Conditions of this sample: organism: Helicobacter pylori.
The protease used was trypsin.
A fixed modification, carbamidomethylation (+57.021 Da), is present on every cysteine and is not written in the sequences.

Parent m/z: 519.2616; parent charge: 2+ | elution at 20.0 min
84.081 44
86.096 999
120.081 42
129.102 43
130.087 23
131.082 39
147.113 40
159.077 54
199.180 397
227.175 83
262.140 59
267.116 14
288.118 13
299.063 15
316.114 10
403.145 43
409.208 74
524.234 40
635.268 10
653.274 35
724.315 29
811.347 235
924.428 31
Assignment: LLSAEDFDK
Confidence: 0.99
Modified residues: none
Molecular formula: C46H72N10O17
Monoisotopic mass: 1036.5077 Da
Error: +0.9 ppm
Backbone bonds with an ion: 8 of 8
Species: Helicobacter pylori
Fragment annotation: imm(K-NH3) at 84.081; imm(L/I) at 86.096; imm(F) at 120.081; y(1)-H2O at 129.102; y(1)-NH3 at 130.087; internal SA-CO at 131.082; y(1) at 147.113; internal SA at 159.077; a(2) at 199.180; b(2) at 227.175; y(2) at 262.140; internal SAE at 288.118; internal AED at 316.114; internal SAED at 403.145; y(3) at 409.208; y(4) at 524.234; y(5)-H2O at 635.268; y(5) at 653.274; y(6) at 724.315; y(7) at 811.347; y(8) at 924.428